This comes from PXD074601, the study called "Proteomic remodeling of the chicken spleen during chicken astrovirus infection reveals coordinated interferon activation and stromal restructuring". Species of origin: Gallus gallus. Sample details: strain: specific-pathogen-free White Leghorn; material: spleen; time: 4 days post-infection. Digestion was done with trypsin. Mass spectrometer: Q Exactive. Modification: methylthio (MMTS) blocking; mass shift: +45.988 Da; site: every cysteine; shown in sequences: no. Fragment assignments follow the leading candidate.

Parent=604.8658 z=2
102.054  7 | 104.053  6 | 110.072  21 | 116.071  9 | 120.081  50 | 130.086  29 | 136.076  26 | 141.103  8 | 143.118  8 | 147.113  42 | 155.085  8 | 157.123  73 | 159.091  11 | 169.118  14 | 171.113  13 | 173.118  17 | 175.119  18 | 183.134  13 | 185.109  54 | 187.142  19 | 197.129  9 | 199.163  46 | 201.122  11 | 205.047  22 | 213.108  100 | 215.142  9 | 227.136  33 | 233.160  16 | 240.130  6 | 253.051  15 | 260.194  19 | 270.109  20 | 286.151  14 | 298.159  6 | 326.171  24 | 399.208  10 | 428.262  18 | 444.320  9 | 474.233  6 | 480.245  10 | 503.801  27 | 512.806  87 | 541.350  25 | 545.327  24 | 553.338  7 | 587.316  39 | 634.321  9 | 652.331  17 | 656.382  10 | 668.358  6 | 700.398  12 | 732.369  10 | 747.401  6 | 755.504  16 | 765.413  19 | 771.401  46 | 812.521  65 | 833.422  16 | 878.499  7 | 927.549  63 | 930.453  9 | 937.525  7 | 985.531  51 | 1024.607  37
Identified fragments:
130.086  y1-NH3
147.113  y1
260.194  y2
270.109  int(PDG)
326.171  int(LPD)
444.320  y4
480.245  int(PDGPI)
503.801  y10-H2O²⁺
512.806  y10²⁺
747.401  b8-H2O
755.504  y7
765.413  b8
812.521  y8
927.549  y9
1024.607  y10
Peptide: ALPDGPITAIIK (99%)
Chemical formula: C56H97N13O16
Monoisotopic mass: 1207.7176 Da
Error: -0.5 ppm
Explained intensity: 32%
Cleavages seen: 7 of 11
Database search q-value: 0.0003
Precursor neutral mass: 1207.717 Da
Residues the ladder does not order: A1-L2, P6-T8, A9-I10